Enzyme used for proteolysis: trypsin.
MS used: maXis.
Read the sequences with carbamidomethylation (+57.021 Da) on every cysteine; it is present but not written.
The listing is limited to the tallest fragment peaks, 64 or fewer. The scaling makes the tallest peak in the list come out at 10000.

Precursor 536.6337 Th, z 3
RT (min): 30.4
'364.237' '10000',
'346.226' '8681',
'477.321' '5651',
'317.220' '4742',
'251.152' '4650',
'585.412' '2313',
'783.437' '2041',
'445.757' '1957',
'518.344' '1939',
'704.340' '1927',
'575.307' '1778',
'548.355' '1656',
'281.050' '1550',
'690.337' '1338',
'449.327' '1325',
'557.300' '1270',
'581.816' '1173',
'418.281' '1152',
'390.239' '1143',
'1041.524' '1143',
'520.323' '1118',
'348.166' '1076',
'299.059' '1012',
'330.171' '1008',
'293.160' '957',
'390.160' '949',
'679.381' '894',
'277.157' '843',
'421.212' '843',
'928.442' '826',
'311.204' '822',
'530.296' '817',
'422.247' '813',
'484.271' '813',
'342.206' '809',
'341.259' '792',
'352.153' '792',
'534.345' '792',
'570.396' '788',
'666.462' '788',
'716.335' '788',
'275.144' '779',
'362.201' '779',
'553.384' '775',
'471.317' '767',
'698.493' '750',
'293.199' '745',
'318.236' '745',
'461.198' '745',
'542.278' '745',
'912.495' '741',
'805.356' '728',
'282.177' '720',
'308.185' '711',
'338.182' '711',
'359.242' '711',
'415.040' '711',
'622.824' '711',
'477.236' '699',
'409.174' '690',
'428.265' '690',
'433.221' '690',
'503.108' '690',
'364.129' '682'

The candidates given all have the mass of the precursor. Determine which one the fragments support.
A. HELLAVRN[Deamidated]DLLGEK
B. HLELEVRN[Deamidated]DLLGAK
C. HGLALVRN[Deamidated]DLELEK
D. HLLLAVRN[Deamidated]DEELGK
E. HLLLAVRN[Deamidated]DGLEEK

The peptide is HLLLAVRN[Deamidated]DEELGK (D).

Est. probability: 0.99
Peaks accounted for:
251.152 b2
317.220 y3
346.226 b3-H2O
364.237 b3
449.327 a4
477.321 b4
548.355 b5
557.300 y5-H2O
575.307 y5
581.816 b10^2
622.824 y11^2
679.381 y12^2
690.337 y6
805.356 y7